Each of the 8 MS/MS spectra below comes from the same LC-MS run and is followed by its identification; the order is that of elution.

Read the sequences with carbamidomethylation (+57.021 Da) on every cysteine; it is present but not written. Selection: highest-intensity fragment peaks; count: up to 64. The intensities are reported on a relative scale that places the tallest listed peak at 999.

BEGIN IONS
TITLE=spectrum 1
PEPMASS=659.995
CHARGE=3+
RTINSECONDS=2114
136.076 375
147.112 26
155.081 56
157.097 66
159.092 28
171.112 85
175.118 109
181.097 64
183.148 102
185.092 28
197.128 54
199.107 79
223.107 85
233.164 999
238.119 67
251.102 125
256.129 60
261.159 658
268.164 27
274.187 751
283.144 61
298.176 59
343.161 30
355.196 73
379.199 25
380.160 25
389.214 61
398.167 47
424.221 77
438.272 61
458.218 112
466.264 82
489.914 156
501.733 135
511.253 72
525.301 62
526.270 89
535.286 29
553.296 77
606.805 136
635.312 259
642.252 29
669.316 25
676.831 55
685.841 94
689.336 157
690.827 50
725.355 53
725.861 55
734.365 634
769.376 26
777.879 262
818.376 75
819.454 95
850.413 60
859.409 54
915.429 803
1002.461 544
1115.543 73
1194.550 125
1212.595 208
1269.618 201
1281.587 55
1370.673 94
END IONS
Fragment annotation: 175.118 [y(1)+] | 274.187 [y(2)+] | 389.214 [y(3)+] | 526.270 [y(4)+] | 689.336 [y(5)+] | 818.376 [y(6)+] | 915.429 [y(7)+] | 458.218 [y(7)++] | 1002.461 [y(8)+] | 501.733 [y(8)++] | 1115.543 [y(9)+] | 1212.595 [y(10)+] | 606.805 [y(10)++] | 1269.618 [y(11)+] | 635.312 [y(11)++] | 1370.673 [y(12)+] | 685.841 [y(12)++] | 734.365 [y(13)++] | 777.879 [y(14)++] | 859.409 [y(15)++] | 261.159 [b(2)+] | 424.221 [b(3)+] | 511.253 [b(4)+] | 676.831 [y(12)-H2O++] | 725.355 [y(13)-H2O++] | 850.413 [y(15)-H2O++] | 233.164 [a(2)+] | 155.081 [GP internal] | 157.097 [SP-CO internal] | 171.112 [PT-CO internal] | 181.097 [PT-H2O internal] | 185.092 [SP internal] | 199.107 [PT internal] | 223.107 [YS-CO internal] | 238.119 [PTG-H2O internal] | 251.102 [YS internal] | 256.129 [PTG internal] | 268.164 [GPI internal] | 298.176 [PIS internal] | 343.161 [SPTG internal] | 355.196 [GPIS internal] | 380.160 [FYS-H2O internal] | 398.167 [FYS internal] | 466.264 [PTGPI internal] | 553.296 [PTGPIS internal] | 642.252 [PEYHD internal] | 136.076 [imm(Y)] | 725.861 [y(13)-H2O++ isotope]
Candidates, best first:
  LFYSPTGPISPEYHDVR	99%
Elemental formula: C92H132N22O27; Monoisotopic mass: 1976.9632 Da; Species: Nezara viridula

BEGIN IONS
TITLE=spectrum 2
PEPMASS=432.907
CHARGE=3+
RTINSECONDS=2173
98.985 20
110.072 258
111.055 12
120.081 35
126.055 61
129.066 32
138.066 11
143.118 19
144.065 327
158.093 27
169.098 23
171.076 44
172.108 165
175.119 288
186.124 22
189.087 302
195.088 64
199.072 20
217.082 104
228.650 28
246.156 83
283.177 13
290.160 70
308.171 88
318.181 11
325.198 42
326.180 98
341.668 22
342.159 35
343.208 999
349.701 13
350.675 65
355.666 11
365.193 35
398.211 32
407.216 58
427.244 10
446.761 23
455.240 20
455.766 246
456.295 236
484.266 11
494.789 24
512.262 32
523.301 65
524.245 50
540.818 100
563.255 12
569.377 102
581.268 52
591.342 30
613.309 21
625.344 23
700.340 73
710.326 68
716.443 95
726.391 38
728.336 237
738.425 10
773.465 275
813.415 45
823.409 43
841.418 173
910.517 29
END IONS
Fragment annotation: 175.119 [y(1)+] | 246.156 [y(2)+] | 343.208 [y(3)+] | 172.108 [y(3)++] | 456.295 [y(4)+] | 228.650 [y(4)++] | 569.377 [y(5)+] | 716.443 [y(6)+] | 773.465 [y(7)+] | 910.517 [y(8)+] | 455.766 [y(8)++] | 540.818 [y(10)++] | 591.342 [y(11)++] | 217.082 [b(2)+] | 524.245 [b(5)+] | 581.268 [b(6)+] | 728.336 [b(7)+] | 841.418 [b(8)+] | 158.093 [y(1)-NH3+] | 325.198 [y(3)-H2O+] | 326.180 [y(3)-NH3+] | 199.072 [b(2)-H2O+] | 563.255 [b(6)-H2O+] | 710.326 [b(7)-H2O+] | 355.666 [b(7)-H2O++] | 823.409 [b(8)-H2O+] | 189.087 [a(2)+] | 700.340 [a(7)+] | 169.098 [PA internal] | 195.088 [HG internal] | 308.171 [GLH internal] | 318.181 [GFI internal] | 365.193 [GLHG internal] | 455.240 [LHGF internal] | 110.072 [imm(H)] | 120.081 [imm(F)]
Candidates, best first:
  DTGLHGFILPAR	99%
Elemental formula: C59H93N17O16; Monoisotopic mass: 1295.6986 Da; Species: Nezara viridula

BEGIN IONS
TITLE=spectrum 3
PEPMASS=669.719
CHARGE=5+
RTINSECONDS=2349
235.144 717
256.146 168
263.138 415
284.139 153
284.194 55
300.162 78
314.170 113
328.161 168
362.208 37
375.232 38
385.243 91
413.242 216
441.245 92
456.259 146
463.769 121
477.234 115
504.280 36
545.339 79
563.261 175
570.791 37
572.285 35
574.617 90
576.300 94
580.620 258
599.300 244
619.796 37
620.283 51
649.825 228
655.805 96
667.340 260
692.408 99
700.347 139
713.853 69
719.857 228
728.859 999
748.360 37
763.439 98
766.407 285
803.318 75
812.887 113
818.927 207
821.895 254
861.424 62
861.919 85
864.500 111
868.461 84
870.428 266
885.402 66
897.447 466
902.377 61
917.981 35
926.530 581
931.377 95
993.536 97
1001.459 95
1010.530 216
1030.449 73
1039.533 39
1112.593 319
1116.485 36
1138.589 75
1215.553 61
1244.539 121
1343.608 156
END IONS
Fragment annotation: 456.259 [y(4)+] | 1039.533 [y(10)+] | 570.791 [y(11)++] | 599.300 [y(12)++] | 649.825 [y(13)++] | 700.347 [y(14)++] | 728.859 [y(15)++] | 821.895 [y(16)++] | 870.428 [y(17)++] | 580.620 [y(17)+++] | 263.138 [b(2)+] | 362.208 [b(3)+] | 477.234 [b(4)+] | 576.300 [b(5)+] | 719.857 [y(15)-H2O++] | 812.887 [y(16)-H2O++] | 861.424 [y(17)-H2O++] | 861.919 [y(17)-NH3++] | 235.144 [a(2)+] | 256.146 [PW-CO internal] | 284.139 [PW internal] | 314.170 [VDV internal]
Candidates, best first:
  VYVDVVFNHMSADQPWGTTGTAGSRPDTHAK	90%
Elemental formula: C146H218N42O47S; Monoisotopic mass: 3343.5680 Da; Species: Nezara viridula

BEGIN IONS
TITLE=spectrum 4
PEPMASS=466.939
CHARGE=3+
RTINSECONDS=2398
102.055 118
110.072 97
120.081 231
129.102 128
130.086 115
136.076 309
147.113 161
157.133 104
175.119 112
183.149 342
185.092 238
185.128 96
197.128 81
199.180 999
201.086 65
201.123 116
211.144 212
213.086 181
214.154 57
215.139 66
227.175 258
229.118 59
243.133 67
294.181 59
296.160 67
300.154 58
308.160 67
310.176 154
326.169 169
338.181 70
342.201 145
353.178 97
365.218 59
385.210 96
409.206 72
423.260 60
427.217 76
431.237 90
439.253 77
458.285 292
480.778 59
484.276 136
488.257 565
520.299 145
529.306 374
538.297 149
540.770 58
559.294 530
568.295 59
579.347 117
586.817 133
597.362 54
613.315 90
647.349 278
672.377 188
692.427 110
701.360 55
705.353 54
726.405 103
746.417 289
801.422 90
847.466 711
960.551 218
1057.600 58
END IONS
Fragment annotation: 147.113 [y(1)+] | 310.176 [y(2)+] | 423.260 [y(3)+] | 647.349 [y(5)+] | 746.417 [y(6)+] | 847.466 [y(7)+] | 960.551 [y(8)+] | 480.778 [y(8)++] | 1057.600 [y(9)+] | 529.306 [y(9)++] | 586.817 [y(10)++] | 227.175 [b(2)+] | 342.201 [b(3)+] | 439.253 [b(4)+] | 129.102 [y(1)-H2O+] | 130.086 [y(1)-NH3+] | 520.299 [y(9)-H2O++] | 199.180 [a(2)+] | 183.149 [PL-CO internal] | 185.092 [DP-CO internal] | 197.128 [LT-H2O internal] | 201.123 [TV internal] | 211.144 [PL internal] | 213.086 [DP internal] | 215.139 [LT internal] | 229.118 [LD internal] | 326.169 [LDP internal] | 338.181 [SHL internal] | 427.217 [DPLT internal] | 110.072 [imm(H)] | 136.076 [imm(Y)]
Candidates, best first:
  LLDPLTVSHLYK	99%
Elemental formula: C66H107N15O18; Monoisotopic mass: 1397.7919 Da; Species: Nezara viridula

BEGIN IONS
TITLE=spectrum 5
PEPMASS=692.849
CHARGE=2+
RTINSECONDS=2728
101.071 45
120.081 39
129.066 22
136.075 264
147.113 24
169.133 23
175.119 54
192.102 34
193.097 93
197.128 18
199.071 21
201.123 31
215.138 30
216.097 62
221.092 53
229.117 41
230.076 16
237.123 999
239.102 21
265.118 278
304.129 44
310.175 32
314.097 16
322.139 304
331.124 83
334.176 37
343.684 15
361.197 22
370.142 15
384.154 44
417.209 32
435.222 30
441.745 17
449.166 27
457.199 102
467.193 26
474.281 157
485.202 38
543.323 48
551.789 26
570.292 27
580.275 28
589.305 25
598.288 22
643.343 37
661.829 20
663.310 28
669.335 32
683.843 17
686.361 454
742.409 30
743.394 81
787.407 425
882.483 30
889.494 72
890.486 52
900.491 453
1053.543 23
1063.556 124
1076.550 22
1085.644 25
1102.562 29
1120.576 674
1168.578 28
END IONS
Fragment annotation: 175.119 [y(1)+] | 361.197 [y(2)+] | 474.281 [y(3)+] | 589.305 [y(4)+] | 686.361 [y(5)+] | 343.684 [y(5)++] | 787.407 [y(6)+] | 900.491 [y(7)+] | 1063.556 [y(8)+] | 1120.576 [y(9)+] | 265.118 [b(2)+] | 322.139 [b(3)+] | 485.202 [b(4)+] | 598.288 [b(5)+] | 669.335 [y(5)-NH3+] | 882.483 [y(7)-H2O+] | 441.745 [y(7)-H2O++] | 1102.562 [y(9)-H2O+] | 551.789 [y(9)-H2O++] | 304.129 [b(3)-H2O+] | 467.193 [b(4)-H2O+] | 580.275 [b(5)-H2O+] | 237.123 [a(2)+] | 570.292 [a(5)+] | 683.843 [prec-H2O++] | 193.097 [YG-CO internal] | 197.128 [LT-H2O internal] | 201.123 [DL-CO internal] | 215.138 [LT internal] | 221.092 [YG internal] | 229.117 [DL internal] | 334.176 [GYL internal] | 384.154 [YGY internal] | 435.222 [GYLT internal] | 136.075 [imm(Y)]
Candidates, best first:
  TYGYLTPDLWR	99%
Elemental formula: C66H93N15O18; Monoisotopic mass: 1383.6823 Da

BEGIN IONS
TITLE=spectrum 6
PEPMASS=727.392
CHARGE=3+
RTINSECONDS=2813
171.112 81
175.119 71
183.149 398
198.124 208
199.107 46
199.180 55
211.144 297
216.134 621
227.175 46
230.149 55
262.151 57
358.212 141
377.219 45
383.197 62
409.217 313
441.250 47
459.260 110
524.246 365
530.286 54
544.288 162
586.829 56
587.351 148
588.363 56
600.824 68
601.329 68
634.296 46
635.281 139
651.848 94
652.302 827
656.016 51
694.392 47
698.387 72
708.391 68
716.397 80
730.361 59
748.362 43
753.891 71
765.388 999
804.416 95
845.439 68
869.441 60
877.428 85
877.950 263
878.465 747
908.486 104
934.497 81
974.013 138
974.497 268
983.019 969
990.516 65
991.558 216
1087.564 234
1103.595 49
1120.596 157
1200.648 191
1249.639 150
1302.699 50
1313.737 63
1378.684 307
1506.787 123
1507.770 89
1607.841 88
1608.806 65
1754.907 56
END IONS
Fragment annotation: 175.119 [y(1)+] | 262.151 [y(2)+] | 409.217 [y(3)+] | 524.246 [y(4)+] | 652.302 [y(5)+] | 765.388 [y(6)+] | 383.197 [y(6)++] | 878.465 [y(7)+] | 991.558 [y(8)+] | 1120.596 [y(9)+] | 1249.639 [y(10)+] | 1378.684 [y(11)+] | 1506.787 [y(12)+] | 753.891 [y(12)++] | 804.416 [y(13)++] | 1754.907 [y(14)+] | 877.950 [y(14)++] | 934.497 [y(15)++] | 983.019 [y(16)++] | 216.134 [b(2)+] | 1302.699 [b(11)+] | 651.848 [b(11)++] | 708.391 [b(12)++] | 634.296 [y(5)-H2O+] | 635.281 [y(5)-NH3+] | 748.362 [y(6)-NH3+] | 869.441 [y(14)-NH3++] | 974.013 [y(16)-H2O++] | 974.497 [y(16)-NH3++] | 198.124 [b(2)-H2O+] | 199.107 [b(2)-NH3+] | 183.149 [PI-CO internal] | 199.180 [LL-CO internal] | 211.144 [PI internal] | 227.175 [LL internal] | 230.149 [TK internal] | 358.212 [PIF internal] | 377.219 [FTK internal] | 459.260 [PIFT internal] | 587.351 [PIFTK internal] | 716.397 [PIFTKE internal]
Candidates, best first:
  SKPIFTKEEELLLQDFSR	99%
Elemental formula: C99H158N24O31; Monoisotopic mass: 2179.1525 Da; Species: Nezara viridula

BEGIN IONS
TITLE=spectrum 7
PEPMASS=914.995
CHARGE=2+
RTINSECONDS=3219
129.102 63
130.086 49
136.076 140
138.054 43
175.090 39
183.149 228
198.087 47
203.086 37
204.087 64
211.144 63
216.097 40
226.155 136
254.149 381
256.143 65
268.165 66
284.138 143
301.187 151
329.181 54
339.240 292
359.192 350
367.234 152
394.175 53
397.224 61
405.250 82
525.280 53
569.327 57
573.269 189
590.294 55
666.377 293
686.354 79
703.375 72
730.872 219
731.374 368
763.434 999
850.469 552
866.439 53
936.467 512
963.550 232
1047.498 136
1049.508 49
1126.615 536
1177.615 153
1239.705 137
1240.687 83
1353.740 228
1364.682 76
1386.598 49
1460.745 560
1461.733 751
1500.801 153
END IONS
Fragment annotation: 359.192 [y(3)+] | 569.327 [y(5)+] | 666.377 [y(6)+] | 763.434 [y(7)+] | 850.469 [y(8)+] | 963.550 [y(9)+] | 1126.615 [y(10)+] | 1239.705 [y(11)+] | 1353.740 [y(12)+] | 1500.801 [y(13)+] | 216.097 [b(3)+] | 329.181 [b(4)+] | 590.294 [b(6)+] | 703.375 [b(7)+] | 866.439 [b(8)+] | 198.087 [b(3)-H2O+] | 573.269 [b(6)-NH3+] | 686.354 [b(7)-NH3+] | 301.187 [a(4)+] | 183.149 [PL-CO internal] | 211.144 [PL internal] | 226.155 [PK internal] | 339.240 [LPK internal] | 405.250 [PPPL internal] | 136.076 [imm(Y)]
Candidates, best first:
  ASGLFNLYISPPPLPKD	99%
Elemental formula: C87H133N19O24; Monoisotopic mass: 1827.9771 Da; Species: Nezara viridula

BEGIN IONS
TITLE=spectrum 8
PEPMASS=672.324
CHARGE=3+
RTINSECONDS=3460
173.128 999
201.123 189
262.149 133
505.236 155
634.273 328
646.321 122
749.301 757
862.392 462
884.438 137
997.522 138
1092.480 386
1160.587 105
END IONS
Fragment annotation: 262.149 [y(2)+] | 505.236 [y(4)+] | 634.273 [y(5)+] | 749.301 [y(6)+] | 862.392 [y(7)+] | 1092.480 [y(9)+] | 201.123 [b(2)+] | 173.128 [a(2)+]
Candidates, best first:
  SIFSEVIFTELDENESR	90%
Elemental formula: C88H135N21O33; Monoisotopic mass: 2013.9531 Da; Species: Nezara viridula

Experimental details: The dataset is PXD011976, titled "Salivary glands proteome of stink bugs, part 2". Organism of origin: Nezara viridula. Salivary glands from four mature females dissected, crushed and sonicated in extraction buffer; reduced, alkylated, cleaned up with a 2D Clean-Up Kit, digested in solution with trypsin; LC-MS/MS on Q Exactive Plus, positive ion mode. The proteins underwent trypsin digestion. MS used: Q Exactive Plus.